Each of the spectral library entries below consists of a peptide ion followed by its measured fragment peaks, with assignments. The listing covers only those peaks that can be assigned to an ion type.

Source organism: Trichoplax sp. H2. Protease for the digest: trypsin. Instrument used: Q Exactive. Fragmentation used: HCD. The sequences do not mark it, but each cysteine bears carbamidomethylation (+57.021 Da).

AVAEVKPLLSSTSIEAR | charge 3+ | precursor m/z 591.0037
84.045 13 imm(E-H2O)
84.081 20 imm(K-NH3)
86.097 100 imm(L/I)
102.055 6 imm(E)
143.118 57 a2
171.113 23 b2
175.119 16 y1
242.150 5 b3
246.155 9 y2
300.154 3 internal VAE
375.200 6 y3
488.282 3 y4
575.314 9 y5
676.362 3 y6
800.949 3 y15^2+
850.419 6 y8
1173.637 7 y11
Probability: 0.99

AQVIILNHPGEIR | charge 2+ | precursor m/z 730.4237
102.055 9 imm(E)
175.118 45 y1
183.077 16 b2-NH3
200.103 90 b2
288.202 20 y2
299.171 100 b3
412.255 16 b4
468.255 16 y8^2+
524.795 14 y9^2+
571.316 65 y5
581.339 11 y10^2+
630.871 16 y11^2+
708.379 21 y6
822.422 31 y7
935.497 55 y8
1048.584 64 y9
1161.662 20 y10
1260.744 15 y11
Probability: 0.99